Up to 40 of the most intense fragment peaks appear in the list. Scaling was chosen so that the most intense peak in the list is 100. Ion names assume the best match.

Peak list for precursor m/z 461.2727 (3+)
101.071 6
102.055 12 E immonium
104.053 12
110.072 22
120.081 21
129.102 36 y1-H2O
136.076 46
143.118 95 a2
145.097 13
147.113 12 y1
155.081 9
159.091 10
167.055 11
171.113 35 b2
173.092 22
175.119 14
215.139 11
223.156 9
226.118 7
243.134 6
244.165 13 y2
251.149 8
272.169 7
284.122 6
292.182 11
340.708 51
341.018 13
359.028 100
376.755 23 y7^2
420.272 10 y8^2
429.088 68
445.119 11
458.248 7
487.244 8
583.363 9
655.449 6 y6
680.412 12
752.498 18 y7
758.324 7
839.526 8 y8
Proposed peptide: GLEATASPGLLKPK, 90%
PTMs: none | Mass error: -1.0 ppm | Explained intensity: 33% | Protein match: Sal-like protein 2 (SALL2, Q9Y467) | Protein's organism: Homo sapiens | Observed mass: 1380.796 Da | Stretches of unproven order: G1-L2, E3-A6, G9-K12

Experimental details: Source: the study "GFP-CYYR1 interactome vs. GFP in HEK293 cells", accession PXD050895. Organism: Homo sapiens. Recorded for this sample: strain: HEK293; material: cell lysate; extract: GFP-Trap affinity pull-down. The proteins underwent trypsin digestion. Spectra were acquired by HCD fragmentation; the instrument was Q Exactive HF-X.